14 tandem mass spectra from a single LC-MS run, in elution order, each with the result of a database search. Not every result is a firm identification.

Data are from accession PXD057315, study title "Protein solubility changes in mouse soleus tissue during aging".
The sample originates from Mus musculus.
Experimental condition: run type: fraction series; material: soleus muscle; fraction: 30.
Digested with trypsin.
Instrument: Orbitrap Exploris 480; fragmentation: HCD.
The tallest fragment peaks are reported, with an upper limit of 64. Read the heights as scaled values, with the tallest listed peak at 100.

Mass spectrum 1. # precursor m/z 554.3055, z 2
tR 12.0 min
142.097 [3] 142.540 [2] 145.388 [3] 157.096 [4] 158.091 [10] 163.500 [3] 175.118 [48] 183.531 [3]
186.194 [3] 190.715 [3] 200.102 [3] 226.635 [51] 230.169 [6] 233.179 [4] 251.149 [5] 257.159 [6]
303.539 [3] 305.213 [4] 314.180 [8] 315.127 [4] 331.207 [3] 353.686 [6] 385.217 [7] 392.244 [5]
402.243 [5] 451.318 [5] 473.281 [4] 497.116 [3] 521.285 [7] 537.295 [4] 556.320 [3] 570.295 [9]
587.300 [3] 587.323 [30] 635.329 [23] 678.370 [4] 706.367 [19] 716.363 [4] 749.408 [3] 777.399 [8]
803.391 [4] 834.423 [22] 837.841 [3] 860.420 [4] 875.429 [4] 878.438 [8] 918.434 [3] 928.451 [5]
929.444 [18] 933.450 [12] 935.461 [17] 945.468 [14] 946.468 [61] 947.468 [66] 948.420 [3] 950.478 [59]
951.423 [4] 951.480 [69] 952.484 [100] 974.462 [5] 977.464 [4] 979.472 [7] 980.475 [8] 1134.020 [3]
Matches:
1. [TMTpro]-SENAAGVR - 99%
Modifications: a TMTpro tag on the N-terminus
Bond coverage: 7 of 7
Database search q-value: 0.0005
Annotation:
175.12  y1
331.21  y3
402.24  y4
473.28  y5
587.32  y6
716.36  y7
392.24  b1
521.29  b2
635.33  b3
706.37  b4
777.40  b5
834.42  b6
158.09  y1-NH3
257.16  y2-NH3
314.18  y3-NH3
385.22  y4-NH3
570.30  y6-NH3
678.37  a4
749.41  a5
200.10  int AAG
315.13  int ENA
305.21  tag ion

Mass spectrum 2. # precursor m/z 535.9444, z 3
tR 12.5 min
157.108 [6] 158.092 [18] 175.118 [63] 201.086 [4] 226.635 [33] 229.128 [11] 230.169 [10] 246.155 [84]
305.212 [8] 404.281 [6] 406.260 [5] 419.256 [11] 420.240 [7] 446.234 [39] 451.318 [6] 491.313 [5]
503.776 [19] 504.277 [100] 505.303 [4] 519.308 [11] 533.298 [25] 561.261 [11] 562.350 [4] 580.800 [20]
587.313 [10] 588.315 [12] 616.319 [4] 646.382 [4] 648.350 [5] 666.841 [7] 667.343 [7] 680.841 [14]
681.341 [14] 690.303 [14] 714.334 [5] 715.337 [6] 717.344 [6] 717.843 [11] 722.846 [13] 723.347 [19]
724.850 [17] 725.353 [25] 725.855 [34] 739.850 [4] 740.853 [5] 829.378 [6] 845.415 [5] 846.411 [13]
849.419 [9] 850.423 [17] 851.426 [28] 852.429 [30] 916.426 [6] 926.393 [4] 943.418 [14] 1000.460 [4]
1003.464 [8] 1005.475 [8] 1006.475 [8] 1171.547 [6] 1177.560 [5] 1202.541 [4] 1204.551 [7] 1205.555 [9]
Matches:
1. [TMTpro]-NNLNREDAEAR - 99%
Modifications: a TMTpro tag on the N-terminus
Bond coverage: 9 of 10
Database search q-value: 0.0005
Annotation:
175.12  y1
246.16  y2
446.23  y4
561.26  y5
690.30  y6
419.26  b1
533.30  b2
646.38  b3
580.80  b7++
616.32  b8++
680.84  b9++
157.11  y1-H2O
158.09  y1-NH3
229.13  y2-NH3
829.38  y7-NH3
943.42  y8-NH3
505.30  a2
305.21  tag ion
681.34  b9++ 13C

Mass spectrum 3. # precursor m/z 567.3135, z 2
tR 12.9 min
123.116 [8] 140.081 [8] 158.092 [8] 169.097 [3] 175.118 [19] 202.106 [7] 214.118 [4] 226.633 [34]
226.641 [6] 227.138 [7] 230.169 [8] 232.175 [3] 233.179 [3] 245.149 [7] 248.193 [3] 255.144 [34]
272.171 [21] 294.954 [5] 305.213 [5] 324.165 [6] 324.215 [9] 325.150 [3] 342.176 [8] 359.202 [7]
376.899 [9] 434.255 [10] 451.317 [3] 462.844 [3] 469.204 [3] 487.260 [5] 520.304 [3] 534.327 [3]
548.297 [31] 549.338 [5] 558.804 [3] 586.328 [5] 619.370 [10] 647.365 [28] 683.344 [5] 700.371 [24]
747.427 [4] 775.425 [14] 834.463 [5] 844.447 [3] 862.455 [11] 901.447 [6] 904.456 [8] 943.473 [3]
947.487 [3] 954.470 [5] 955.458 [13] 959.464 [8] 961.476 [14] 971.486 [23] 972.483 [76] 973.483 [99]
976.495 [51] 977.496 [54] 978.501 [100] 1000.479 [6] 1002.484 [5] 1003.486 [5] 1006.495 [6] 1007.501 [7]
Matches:
1. [TMTpro]-ENVQSPR - 99%
Modifications: a TMTpro tag on the N-terminus
Bond coverage: 6 of 6
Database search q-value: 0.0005
Annotation:
175.12  y1
272.17  y2
359.20  y3
487.26  y4
586.33  y5
700.37  y6
434.26  b1
548.30  b2
647.37  b3
775.43  b4
862.46  b5
158.09  y1-NH3
255.14  y2-NH3
342.18  y3-NH3
683.34  y6-NH3
844.45  b5-H2O
520.30  a2
619.37  a3
747.43  a4
834.46  a5
558.80  p-NH3++
305.21  tag ion

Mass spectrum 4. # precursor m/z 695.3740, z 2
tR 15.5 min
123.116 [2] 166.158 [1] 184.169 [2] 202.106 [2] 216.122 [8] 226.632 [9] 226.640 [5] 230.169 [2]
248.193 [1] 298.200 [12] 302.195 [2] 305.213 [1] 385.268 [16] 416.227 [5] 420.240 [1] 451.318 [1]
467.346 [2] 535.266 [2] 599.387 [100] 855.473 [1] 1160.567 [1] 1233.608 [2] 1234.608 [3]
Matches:
1. [TMTpro]-DDTESSK[TMTpro] - 55%
2. [TMTpro]-DDGM[Oxidation]LSK[TMTpro] - 25%
3. [TMTpro]-DDGPYSK[TMTpro] - 10%
Another sequence also explains some of the peaks.
Annotation (first sequence):
451.32  y1
855.47  y5
420.24  b1
535.27  b2
305.21  tag ion

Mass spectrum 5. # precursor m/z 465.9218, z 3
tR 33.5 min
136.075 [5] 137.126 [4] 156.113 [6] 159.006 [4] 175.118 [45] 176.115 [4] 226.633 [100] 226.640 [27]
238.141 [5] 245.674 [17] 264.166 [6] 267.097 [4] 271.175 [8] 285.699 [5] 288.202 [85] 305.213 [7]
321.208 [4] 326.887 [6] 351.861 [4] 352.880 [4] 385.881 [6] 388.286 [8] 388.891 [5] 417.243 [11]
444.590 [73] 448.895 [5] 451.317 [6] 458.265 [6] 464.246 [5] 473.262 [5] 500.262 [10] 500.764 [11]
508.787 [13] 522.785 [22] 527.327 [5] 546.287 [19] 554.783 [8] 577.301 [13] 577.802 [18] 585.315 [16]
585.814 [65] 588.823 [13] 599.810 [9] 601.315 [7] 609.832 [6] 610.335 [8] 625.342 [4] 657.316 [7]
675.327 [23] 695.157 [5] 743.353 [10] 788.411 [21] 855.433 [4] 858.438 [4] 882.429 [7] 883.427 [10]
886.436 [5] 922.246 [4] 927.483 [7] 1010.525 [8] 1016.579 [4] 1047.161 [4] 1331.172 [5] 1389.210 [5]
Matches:
1. [TMTpro]-M[Oxidation]RIEEEIR - 95%
Modifications: a TMTpro tag on the N-terminus and oxidation on M1
Bond coverage: 6 of 7
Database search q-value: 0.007
Annotation:
175.12  y1
288.20  y2
417.24  y3
546.29  y4
675.33  y5
788.41  y6
554.78  b6++
271.18  y2-NH3
657.32  y5-H2O
927.48  y7-NH3
464.25  y7-NH3++
444.59  p-CH4SO+++
305.21  tag ion

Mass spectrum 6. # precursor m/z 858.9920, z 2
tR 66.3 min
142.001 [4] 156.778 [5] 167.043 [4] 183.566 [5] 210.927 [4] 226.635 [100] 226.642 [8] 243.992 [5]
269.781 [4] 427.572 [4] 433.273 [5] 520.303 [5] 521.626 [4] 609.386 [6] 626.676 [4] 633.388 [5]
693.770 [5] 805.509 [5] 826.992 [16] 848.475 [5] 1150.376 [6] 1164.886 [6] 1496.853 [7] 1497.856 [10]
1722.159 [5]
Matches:
1. [TMTpro]-QSLSQM[Oxidation]LSAK[TMTpro] - 90%
Modifications: a TMTpro tag on the N-terminus, oxidation on M6 and a TMTpro tag on K10
Bond coverage: 5 of 9
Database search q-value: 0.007
Annotation:
609.39  y3
433.27  b1
520.30  b2
633.39  b3
848.48  b5
805.51  y5-CH4SO
826.99  p-CH4SO++

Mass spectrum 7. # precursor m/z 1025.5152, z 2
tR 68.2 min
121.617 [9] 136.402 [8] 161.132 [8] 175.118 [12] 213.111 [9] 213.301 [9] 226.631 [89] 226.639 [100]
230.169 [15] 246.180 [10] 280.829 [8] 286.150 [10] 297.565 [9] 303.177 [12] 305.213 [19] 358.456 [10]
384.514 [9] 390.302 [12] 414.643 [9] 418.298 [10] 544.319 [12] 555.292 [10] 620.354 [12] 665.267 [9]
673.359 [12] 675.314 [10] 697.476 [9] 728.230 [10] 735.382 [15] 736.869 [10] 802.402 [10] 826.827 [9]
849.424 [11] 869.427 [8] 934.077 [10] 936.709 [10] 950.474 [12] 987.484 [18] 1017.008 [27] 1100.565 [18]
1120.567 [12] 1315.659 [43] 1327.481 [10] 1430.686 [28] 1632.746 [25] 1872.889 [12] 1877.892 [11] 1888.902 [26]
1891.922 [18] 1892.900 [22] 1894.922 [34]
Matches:
1. [TMTpro]-LSDDNTIGQEEIQQR - 99%
Modifications: a TMTpro tag on the N-terminus
Bond coverage: 12 of 14
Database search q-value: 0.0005
Annotation:
175.12  y1
303.18  y2
544.32  y4
673.36  y5
802.40  y6
987.48  y8
1100.57  y9
1315.66  y11
1430.69  y12
1632.75  y14
418.30  b1
620.35  b3
735.38  b4
849.42  b5
950.47  b6
1120.57  b8
286.15  y2-NH3
390.30  a1
1017.01  p-NH3++
305.21  tag ion

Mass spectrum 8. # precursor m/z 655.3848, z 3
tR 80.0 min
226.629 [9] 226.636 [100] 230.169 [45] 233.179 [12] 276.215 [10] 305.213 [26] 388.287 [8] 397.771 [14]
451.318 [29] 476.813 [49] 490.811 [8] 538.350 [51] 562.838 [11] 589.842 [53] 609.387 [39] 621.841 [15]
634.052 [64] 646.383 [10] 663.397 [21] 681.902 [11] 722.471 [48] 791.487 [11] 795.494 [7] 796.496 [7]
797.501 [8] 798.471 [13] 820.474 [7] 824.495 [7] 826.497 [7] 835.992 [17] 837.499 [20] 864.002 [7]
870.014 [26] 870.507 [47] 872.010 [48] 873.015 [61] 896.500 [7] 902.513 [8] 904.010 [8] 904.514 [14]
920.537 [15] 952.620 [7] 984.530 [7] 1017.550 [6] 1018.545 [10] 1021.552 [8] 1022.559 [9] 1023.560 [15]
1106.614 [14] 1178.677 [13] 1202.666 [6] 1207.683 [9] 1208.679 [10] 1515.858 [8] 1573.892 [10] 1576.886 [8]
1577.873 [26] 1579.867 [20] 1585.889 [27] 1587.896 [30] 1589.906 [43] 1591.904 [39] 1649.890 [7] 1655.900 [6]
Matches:
1. [TMTpro]-GK[TMTpro]WM[Oxidation]DLASK[TMTpro] - 99%
Modifications: a TMTpro tag on the N-terminus, a TMTpro tag on K2, oxidation on M4 and a TMTpro tag on K9
Bond coverage: 7 of 8
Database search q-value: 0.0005
Annotation:
451.32  y1
538.35  y2
609.39  y3
722.47  y4
837.50  y5
984.53  y6
397.77  b2++
490.81  b3++
621.84  b5++
820.47  y5-NH3
920.54  y6-CH4SO
1106.61  y7-CH4SO
1585.89  y8-NH3
1178.68  b5-CH4SO
952.62  a3
634.05  p-CH4SO+++
305.21  tag ion

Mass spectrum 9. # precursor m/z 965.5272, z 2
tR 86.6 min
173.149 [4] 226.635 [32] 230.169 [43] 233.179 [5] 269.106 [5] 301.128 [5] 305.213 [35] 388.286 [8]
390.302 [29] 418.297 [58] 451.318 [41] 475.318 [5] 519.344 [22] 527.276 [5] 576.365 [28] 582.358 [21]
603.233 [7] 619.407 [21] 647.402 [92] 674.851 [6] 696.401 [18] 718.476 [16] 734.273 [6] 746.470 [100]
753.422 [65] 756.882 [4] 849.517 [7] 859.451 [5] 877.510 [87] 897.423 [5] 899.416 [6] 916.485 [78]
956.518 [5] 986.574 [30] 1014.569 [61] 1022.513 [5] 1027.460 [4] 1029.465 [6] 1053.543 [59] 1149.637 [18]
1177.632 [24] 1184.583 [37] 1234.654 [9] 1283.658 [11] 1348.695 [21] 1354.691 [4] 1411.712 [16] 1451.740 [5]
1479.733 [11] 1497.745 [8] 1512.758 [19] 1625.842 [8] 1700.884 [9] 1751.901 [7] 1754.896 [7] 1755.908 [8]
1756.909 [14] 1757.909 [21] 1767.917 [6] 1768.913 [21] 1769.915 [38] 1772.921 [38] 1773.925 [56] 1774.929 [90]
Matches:
1. [TMTpro]-LTGAVMHYGNMK[TMTpro] - 99%
Modifications: a TMTpro tag on the N-terminus and a TMTpro tag on K12
Bond coverage: 11 of 11
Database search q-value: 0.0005
Annotation:
451.32  y1
582.36  y2
696.40  y3
753.42  y4
916.49  y5
1053.54  y6
527.28  y6++
1184.58  y7
1283.66  y8
1354.69  y9
1411.71  y10
1512.76  y11
756.88  y11++
418.30  b1
519.34  b2
576.37  b3
647.40  b4
746.47  b5
877.51  b6
1014.57  b7
1177.63  b8
1234.65  b9
1348.70  b10
674.85  b10++
1479.73  b11
390.30  a1
619.41  a4
718.48  a5
849.52  a6
986.57  a7
1149.64  a8
1451.74  a11
956.52  p-H2O++
269.11  int MH
301.13  int HY
305.21  tag ion

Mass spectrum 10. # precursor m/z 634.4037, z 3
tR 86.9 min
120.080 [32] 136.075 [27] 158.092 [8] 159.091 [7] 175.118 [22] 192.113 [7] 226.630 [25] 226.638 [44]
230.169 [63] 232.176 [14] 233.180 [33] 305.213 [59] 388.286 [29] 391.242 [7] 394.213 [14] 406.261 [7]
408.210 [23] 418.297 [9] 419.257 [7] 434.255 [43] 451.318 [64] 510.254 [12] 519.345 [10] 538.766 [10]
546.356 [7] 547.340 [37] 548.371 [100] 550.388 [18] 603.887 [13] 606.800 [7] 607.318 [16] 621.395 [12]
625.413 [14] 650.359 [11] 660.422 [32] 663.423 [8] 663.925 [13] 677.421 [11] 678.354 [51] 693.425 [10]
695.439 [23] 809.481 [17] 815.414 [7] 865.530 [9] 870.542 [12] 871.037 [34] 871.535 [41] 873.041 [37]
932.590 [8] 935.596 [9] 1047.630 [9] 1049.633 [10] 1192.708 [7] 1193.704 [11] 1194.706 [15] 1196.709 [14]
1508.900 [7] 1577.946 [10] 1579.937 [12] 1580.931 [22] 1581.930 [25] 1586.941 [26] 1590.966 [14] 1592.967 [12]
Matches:
1. [TMTpro]-EIIK[TMTpro]NFPK[TMTpro] - 99%
Modifications: a TMTpro tag on the N-terminus, a TMTpro tag on K4 and a TMTpro tag on K8
Bond coverage: 7 of 7
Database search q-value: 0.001
Annotation:
451.32  y1
548.37  y2
695.44  y3
809.48  y4
621.40  y5++
434.26  b1
547.34  b2
660.42  b3
603.89  b5++
677.42  b6++
406.26  a1
519.35  a2
120.08  immonium F
305.21  tag ion

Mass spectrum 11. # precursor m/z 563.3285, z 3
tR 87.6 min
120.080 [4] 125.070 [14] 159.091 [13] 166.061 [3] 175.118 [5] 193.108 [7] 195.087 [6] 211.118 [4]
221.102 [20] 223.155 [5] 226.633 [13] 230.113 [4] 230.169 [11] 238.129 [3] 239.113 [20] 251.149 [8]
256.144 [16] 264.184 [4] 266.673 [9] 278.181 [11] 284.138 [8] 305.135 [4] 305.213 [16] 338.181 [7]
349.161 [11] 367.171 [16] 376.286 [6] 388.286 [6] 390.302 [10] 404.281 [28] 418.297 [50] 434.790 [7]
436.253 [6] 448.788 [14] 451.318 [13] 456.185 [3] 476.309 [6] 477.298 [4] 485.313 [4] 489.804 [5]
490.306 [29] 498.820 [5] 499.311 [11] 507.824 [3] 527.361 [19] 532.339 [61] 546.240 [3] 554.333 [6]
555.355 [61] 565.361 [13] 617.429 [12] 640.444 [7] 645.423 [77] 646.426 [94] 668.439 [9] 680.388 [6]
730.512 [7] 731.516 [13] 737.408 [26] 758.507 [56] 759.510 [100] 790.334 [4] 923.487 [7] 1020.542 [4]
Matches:
1. [TMTpro]-LHIPWGDNK[TMTpro] - 99%
Modifications: a TMTpro tag on the N-terminus and a TMTpro tag on K9
Bond coverage: 8 of 8
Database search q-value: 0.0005
Annotation:
451.32  y1
565.36  y2
680.39  y3
737.41  y4
923.49  y5
1020.54  y6
418.30  b1
555.36  b2
278.18  b2++
668.44  b3
390.30  a1
527.36  a2
640.44  a3
456.19  int PWGD
159.09  immonium W
305.21  tag ion

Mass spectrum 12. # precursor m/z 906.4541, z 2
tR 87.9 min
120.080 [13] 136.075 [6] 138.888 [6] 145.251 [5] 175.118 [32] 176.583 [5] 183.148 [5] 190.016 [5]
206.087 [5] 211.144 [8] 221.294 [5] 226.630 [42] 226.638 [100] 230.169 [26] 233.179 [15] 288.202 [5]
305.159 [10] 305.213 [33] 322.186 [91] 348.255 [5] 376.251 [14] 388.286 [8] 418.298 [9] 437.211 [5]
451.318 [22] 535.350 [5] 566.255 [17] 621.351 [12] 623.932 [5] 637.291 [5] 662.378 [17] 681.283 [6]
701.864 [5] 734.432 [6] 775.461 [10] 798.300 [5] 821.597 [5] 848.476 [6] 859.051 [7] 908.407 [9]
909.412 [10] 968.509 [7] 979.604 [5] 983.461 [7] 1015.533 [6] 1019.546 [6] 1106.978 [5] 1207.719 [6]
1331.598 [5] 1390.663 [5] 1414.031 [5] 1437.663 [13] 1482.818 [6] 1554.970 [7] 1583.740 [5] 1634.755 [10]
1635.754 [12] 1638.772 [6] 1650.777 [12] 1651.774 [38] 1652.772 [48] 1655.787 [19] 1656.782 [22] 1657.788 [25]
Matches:
1. [TMTpro]-AGTQIENIDEDFR - 98%
Modifications: a TMTpro tag on the N-terminus
Bond coverage: 9 of 12
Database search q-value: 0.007
Annotation:
175.12  y1
322.19  y2
437.21  y3
566.26  y4
681.28  y5
908.41  y7
376.25  b1
662.38  b4
775.46  b5
305.16  y2-NH3
348.26  a1
120.08  immonium F
305.21  tag ion
909.41  y7 13C

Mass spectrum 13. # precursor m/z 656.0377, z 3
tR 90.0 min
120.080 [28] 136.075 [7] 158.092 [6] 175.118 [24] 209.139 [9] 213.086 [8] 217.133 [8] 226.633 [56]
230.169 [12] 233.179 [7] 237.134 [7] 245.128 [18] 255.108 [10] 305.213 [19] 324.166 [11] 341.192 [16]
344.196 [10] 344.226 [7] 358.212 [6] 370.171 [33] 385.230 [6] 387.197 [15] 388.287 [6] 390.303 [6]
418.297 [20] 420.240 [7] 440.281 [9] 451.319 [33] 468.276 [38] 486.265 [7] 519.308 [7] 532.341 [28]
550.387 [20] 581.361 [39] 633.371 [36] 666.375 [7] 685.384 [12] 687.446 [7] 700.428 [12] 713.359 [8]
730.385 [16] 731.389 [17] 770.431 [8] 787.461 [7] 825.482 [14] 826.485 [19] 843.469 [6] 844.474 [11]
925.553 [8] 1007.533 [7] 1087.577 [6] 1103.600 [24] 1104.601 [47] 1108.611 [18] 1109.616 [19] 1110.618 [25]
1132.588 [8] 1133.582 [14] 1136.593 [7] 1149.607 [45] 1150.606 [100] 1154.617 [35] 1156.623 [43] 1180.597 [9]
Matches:
1. [TMTpro]-INPASMFDVHVK[TMTpro] - 90%
Modifications: a TMTpro tag on the N-terminus and a TMTpro tag on K12
Bond coverage: 8 of 11
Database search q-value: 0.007
Annotation:
451.32  y1
550.39  y2
687.45  y3
344.23  y3++
418.30  b1
532.34  b2
700.43  b4
787.46  b5
1180.60  b8
770.43  b5-NH3
390.30  a1
120.08  immonium F
305.21  tag ion

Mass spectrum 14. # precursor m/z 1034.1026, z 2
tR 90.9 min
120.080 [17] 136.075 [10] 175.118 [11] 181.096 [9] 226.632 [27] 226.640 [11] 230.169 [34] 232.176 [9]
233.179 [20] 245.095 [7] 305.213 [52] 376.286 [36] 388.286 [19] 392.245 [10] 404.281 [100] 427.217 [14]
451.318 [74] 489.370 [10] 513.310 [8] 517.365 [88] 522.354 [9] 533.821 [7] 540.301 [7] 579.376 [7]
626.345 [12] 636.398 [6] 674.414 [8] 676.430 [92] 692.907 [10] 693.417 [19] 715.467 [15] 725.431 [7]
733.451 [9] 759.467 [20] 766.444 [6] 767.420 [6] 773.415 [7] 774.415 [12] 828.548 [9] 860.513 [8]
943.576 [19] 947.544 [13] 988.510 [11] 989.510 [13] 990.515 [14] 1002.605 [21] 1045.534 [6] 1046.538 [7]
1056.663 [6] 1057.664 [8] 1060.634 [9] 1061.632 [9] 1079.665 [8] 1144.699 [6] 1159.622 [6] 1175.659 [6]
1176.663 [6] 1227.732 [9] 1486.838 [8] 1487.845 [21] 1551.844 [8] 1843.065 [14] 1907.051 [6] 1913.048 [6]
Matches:
1. [TMTpro]-VLPTIDLSTM[Oxidation]PQK[TMTpro] - 99%
Modifications: a TMTpro tag on the N-terminus, oxidation on M10 and a TMTpro tag on K13
Bond coverage: 9 of 12
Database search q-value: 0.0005
Annotation:
451.32  y1
579.38  y2
676.43  y3
404.28  b1
517.37  b2
715.47  b4
828.55  b5
943.58  b6
1056.66  b7
759.47  y4-CH4SO
860.51  y5-CH4SO
947.54  y6-CH4SO
1060.63  y7-CH4SO
1175.66  y8-CH4SO
1486.84  y11-CH4SO
376.29  a1
489.37  a2
245.10  int M[Oxidation]P
427.22  int PTID
540.30  int PTIDL
305.21  tag ion
1057.66  b7 13C
1061.63  y7-CH4SO 13C
1176.66  y8-CH4SO 13C